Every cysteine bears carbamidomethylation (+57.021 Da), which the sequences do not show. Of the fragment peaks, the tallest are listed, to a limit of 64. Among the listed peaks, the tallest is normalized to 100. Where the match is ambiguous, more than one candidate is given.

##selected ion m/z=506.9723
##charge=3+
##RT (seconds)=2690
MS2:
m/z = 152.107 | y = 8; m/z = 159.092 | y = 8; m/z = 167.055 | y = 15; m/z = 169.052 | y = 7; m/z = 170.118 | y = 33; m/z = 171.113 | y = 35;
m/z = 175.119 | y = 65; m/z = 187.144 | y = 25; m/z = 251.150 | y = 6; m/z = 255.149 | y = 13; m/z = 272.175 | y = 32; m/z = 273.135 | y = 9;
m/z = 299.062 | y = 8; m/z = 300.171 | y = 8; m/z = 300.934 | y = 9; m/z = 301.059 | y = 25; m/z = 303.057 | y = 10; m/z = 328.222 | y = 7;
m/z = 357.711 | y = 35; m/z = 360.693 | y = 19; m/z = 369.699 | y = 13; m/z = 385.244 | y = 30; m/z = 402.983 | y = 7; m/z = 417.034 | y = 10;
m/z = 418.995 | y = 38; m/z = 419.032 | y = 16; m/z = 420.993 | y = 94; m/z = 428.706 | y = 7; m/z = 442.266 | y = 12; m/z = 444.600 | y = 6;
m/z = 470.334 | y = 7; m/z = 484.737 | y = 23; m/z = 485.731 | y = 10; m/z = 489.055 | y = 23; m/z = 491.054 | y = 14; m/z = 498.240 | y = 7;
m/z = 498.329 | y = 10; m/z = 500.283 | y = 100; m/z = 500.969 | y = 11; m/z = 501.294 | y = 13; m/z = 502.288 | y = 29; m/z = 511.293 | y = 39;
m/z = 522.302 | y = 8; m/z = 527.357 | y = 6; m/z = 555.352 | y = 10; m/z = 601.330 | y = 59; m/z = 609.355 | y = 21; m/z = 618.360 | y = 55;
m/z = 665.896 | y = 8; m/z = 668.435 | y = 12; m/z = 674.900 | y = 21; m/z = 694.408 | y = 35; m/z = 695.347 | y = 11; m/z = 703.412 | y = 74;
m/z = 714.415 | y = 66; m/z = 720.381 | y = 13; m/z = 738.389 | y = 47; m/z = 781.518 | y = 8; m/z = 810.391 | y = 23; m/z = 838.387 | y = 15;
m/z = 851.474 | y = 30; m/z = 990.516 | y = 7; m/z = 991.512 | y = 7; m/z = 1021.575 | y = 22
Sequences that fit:
  LGLK[+86.0368]GILHTPVER 0.90
PTMs: hydroxyisobutyrylation on K4
Molecular formula: C69H119N19O19
Mass error: +1.4 ppm
Bonds covered: 10 of 12
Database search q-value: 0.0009
Residues whose order the peaks leave open: P10-E12
Peak identities: 175.119 y1, 500.283 y4, 601.330 y5, 738.389 y6, 369.699 y6(2+), 851.474 y7, 1021.575 y9, 511.293 y9(2+), 618.360 y10(2+), 674.900 y11(2+), 703.412 y12(2+), 171.113 b2, 498.329 b4, 555.352 b5, 668.435 b6, 781.518 b7, 720.381 y6-18, 360.693 y6-18(2+), 502.288 y9-18(2+), 609.355 y10-18(2+), 665.896 y11-18(2+), 694.408 y12-18(2+), 470.334 a4, 527.357 a5, 500.969 prec-18(3+), 501.294 prec-17(3+), 251.150 internal-LH, 328.222 internal-LK[+86.0368], 385.244 internal-GLK[+86.0368], 442.266 internal-GLK[+86.0368]G

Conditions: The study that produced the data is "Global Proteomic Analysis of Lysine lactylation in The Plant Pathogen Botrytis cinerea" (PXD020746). Recorded for this sample: organism: Botrytis cinerea; strain: B05.10; material: mycelium; genotype: wild type; medium: YEPD; extract: anti-lactyllysine enriched tryptic peptides. Proteins were proteolysed with trypsin. Instrument and fragmentation method: Q Exactive HF, HCD.